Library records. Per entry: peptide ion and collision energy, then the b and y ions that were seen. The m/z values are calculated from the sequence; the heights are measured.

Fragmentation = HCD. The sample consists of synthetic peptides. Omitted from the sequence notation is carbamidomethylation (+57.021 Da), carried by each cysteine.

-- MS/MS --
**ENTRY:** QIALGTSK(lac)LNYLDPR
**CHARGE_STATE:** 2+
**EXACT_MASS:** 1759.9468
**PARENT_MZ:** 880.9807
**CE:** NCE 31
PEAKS
- 175.119,11% <y1>
- 242.150,13% <b2>
- 272.172,100% <y2>
- 313.187,15% <b3>
- 387.199,3% <y3>
- 500.283,3% <y4>
- 589.314,1% <y9^2>
- 631.343,3% <b11^2>
- 663.346,2% <y5>
- 668.349,1% <y11^2>
- 760.409,1% <y13^2>
- 777.389,5% <y6>
- 871.488,1% <b8>
- 890.473,4% <y7>
- 984.572,1% <b9>
- 1090.589,3% <y8>
- 1098.615,1% <b10>
- 1177.621,4% <y9>
- 1278.669,3% <y10>
- 1335.690,8% <y11>
- 1448.774,3% <y12>
- 1489.790,1% <b13>
- 1519.812,5% <y13>

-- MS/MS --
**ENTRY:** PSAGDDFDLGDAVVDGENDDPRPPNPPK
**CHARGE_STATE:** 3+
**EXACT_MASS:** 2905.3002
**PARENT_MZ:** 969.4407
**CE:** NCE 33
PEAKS
- 147.113,30% <y1>
- 244.166,29% <y2>
- 313.151,13% <b4>
- 341.218,73% <y3>
- 451.764,80% <y8^2>
- 543.205,25% <b6>
- 649.367,19% <y6>
- 805.300,31% <b8>
- 902.521,100% <y8>

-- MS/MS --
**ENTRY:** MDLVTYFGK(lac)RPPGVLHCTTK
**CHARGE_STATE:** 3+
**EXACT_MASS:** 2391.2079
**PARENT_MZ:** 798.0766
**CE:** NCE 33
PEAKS
- 147.113,32% <y1>
- 247.075,100% <b2>
- 349.208,9% <y3>
- 360.159,84% <b3>